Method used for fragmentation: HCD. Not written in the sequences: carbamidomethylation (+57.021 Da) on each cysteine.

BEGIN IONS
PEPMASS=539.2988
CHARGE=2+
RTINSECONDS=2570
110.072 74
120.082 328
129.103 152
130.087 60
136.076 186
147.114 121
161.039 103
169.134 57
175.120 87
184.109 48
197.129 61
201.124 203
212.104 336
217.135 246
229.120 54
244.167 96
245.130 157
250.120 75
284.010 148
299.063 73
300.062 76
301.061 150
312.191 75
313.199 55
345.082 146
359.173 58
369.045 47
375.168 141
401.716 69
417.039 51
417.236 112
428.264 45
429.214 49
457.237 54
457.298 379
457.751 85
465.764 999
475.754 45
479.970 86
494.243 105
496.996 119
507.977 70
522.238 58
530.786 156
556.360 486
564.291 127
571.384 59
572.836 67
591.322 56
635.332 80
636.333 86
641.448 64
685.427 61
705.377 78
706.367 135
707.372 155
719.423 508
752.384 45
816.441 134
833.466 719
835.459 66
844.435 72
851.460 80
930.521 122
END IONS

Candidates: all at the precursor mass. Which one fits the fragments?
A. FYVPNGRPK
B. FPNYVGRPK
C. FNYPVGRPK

Which one? B, FPNYVGRPK.

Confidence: very high
Annotation:
ion	m/z
y8(2+)	465.764
y7	833.466
y6	719.423
y5	556.360
PN internal	212.104
imm F	120.082
a2	217.135
imm Y	136.076
b2	245.130
parent-17(2+)	530.786
y1-18	129.103
PNY internal	375.168
y7-17	816.441
y8	930.521
y1	147.114
y7(2+)	417.236
a4	494.243
y2	244.167
y1-17	130.087
b3	359.173
b4	522.238
VGR internal	313.199
b8-18(2+)	457.237
PN-28 internal	184.109